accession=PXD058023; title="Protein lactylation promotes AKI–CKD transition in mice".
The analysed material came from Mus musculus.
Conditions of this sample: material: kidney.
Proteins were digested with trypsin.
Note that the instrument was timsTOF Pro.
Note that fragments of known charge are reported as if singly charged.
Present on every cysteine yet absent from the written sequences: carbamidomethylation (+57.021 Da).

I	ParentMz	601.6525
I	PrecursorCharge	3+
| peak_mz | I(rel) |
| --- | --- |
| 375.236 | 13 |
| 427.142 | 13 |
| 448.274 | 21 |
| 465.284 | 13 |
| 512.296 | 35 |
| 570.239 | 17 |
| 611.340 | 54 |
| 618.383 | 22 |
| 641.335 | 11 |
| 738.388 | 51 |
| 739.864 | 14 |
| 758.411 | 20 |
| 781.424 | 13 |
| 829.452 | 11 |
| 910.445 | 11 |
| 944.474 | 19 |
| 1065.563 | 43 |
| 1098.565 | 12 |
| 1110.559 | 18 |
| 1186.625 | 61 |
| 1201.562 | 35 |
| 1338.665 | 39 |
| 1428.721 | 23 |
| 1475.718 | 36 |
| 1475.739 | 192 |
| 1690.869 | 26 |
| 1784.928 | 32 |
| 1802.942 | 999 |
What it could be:
1. LK[hydroxyisobutyryl]HVESIGDPEHISR: 80%
Peak identities: 375.236 is y3; 512.296 is y4; 641.335 is y5; 738.388 is y6; 910.445 is y8; 1110.559 is y10; 1338.665 is y12; 1475.718 is y13; 465.284 is b3; 1065.563 is b9; 1428.721 is b12; 1802.942 is p